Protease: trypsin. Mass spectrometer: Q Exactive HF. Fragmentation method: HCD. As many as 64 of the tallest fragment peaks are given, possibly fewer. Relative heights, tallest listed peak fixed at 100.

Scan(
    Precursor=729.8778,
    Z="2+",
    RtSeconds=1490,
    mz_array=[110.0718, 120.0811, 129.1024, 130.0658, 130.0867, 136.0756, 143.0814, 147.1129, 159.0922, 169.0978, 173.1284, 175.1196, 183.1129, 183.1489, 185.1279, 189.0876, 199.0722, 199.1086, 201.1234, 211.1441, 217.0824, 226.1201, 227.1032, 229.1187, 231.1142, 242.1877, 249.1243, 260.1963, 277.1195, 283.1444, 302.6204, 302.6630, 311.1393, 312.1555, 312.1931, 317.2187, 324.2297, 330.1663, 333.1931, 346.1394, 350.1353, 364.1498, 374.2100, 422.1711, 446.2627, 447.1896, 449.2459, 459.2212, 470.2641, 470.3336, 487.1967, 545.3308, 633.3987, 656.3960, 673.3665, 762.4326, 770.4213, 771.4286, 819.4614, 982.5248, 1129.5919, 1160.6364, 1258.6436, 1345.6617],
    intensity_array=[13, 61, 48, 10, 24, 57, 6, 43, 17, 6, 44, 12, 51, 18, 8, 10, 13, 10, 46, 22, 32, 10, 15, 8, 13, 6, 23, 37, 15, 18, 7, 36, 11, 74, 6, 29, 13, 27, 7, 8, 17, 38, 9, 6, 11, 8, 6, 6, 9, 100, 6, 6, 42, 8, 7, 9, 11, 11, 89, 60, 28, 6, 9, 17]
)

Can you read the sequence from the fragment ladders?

The precursor's neutral mass is 1457.741 Da, given m/z 729.8778 and charge 2+.

y series, read from the C-terminus, starting from water plus a proton (19.018):
y1 147.1129: +128.0951 = K
y2 260.1963: +113.0834 = L/I
y4 470.3336: +210.1373 = a gap, perhaps L/I + P
y5 633.3987: +163.0651 = Y
y6 762.4326: +129.0339 = E
y7 819.4614: +57.0288 = G
y8 982.5248: +163.0634 = Y
y9 1129.5919: +147.0671 = F
y10 1258.6436: +129.0517 = E
y11 1345.6617: +87.0181 = S
Between the last y ion and the whole peptide (MH+): 113.09 = L/I

b series, read from the N-terminus, starting from a proton (1.007):
b2 201.1234: +200.1161 = a gap, perhaps L/I + S, or T + V
b3 330.1663: +129.0429 = E

These steps get as far as LSEFYGEY(210.1373 Da)LK, leaving the gaps open. Leu and Ile weigh the same, so both are written L.

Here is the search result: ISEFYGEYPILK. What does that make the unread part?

The gap of 210.1373 is PI, calculated 210.137.
Calculated mass 1457.744 Da; observed 1457.741 Da.

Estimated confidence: 99%
Peaks accounted for:
* 120.0811 = immonium F
* 129.1024 = y(1)-H2O
* 130.0867 = y(1)-NH3
* 136.0756 = immonium Y
* 147.1129 = y(1)
* 173.1284 = a(2)
* 183.1129 = b(2)-H2O
* 183.1489 = internal PI-CO
* 189.0876 = internal SE-CO
* 199.0722 = internal SE-H2O
* 201.1234 = b(2)
* 211.1441 = internal PI
* 217.0824 = internal SE
* 242.1877 = y(2)-H2O
* 249.1243 = internal EF-CO
* 260.1963 = y(2)
* 277.1195 = internal EF
* 283.1444 = internal FY-CO
* 311.1393 = internal FY
* 312.1555 = b(3)-H2O
* 324.2297 = internal PIL
* 330.1663 = b(3)
* 346.1394 = internal SEF-H2O
* 350.1353 = internal YGE
* 364.1498 = internal SEF
* 374.2100 = internal YPI
* 447.1896 = internal GEYP
* 459.2212 = b(4)-H2O
* 470.3336 = y(4)
* 633.3987 = y(5)
* 762.4326 = y(6)
* 819.4614 = y(7)
* 982.5248 = y(8)
* 1129.5919 = y(9)
* 1258.6436 = y(10)
* 1345.6617 = y(11)